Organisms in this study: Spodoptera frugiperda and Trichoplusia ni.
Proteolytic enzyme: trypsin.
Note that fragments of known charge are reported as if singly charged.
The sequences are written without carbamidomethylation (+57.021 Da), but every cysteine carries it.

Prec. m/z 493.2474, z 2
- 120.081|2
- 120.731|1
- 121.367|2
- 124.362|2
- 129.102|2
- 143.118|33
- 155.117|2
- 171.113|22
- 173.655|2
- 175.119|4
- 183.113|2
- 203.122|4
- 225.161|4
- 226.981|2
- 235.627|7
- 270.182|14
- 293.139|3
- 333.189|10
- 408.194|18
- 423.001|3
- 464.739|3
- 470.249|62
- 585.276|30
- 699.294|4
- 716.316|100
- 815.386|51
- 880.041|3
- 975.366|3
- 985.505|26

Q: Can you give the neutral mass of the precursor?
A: That works out to 984.480 Da: (m/z − 1.00728) × 2.

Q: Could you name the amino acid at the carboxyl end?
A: R = arginine.

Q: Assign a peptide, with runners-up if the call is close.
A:
#1 GLVMDHGTR (high)

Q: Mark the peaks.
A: a2 = 143.118 | b2 = 171.113 | y1 = 175.119 | y4^2+ = 235.627 | b3 = 270.182 | y5^2+ = 293.139 | y3 = 333.189 | y7^2+ = 408.194 | y8^2+ = 464.739 | y4 = 470.249 | y5 = 585.276 | y6-NH3 = 699.294 | y6 = 716.316 | y7 = 815.386